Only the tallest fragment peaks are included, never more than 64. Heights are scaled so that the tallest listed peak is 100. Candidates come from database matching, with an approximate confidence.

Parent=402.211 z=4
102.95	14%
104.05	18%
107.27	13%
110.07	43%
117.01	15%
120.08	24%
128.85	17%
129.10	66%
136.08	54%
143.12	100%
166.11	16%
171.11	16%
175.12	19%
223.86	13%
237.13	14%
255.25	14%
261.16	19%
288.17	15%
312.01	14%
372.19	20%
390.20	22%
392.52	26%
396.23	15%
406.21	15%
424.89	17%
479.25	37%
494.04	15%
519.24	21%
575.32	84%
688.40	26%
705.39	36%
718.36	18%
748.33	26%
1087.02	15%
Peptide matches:
  AVYGHGWFLGKEGGK - 90%
Modified residues: none | Explained intensity: 63% | Protein match: Methionine--tRNA ligase (metG, A0A8S0WVU4) | Location: 312-326 | Neutral mass: 1604.815 Da | Residues whose order the peaks leave open: A1-V2, G4-F8, G10-K11, G13-K15
Peak assignments: {"a2+": 143.12, "y6+": 575.32, "y1-H2O+": 129.10, "imm. Y": 136.08, "imm. H": 110.07, "y13+++": 479.25, "y7+": 688.40, "imm. F": 120.08, "y4+": 390.20, "y4-H2O+": 372.19, "y3+": 261.16, "y13++": 718.36, "y12+++": 424.89, "b2+": 171.11, "b11+++": 406.21}

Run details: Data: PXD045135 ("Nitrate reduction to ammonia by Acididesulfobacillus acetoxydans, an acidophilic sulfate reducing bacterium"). The biological material was derived from Acididesulfobacillus acetoxydans. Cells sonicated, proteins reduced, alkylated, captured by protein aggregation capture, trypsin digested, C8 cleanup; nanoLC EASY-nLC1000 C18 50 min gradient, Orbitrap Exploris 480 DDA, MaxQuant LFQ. Recorded for this sample: strain: DSM 29876; material: cells; medium: anoxic basal medium with glycerol and yeast extract; time: mid-exponential phase; treatment: sulfate as electron acceptor (20 mM sulfate). Proteolysis was carried out with trypsin. Measured on Orbitrap Exploris 480 (HCD).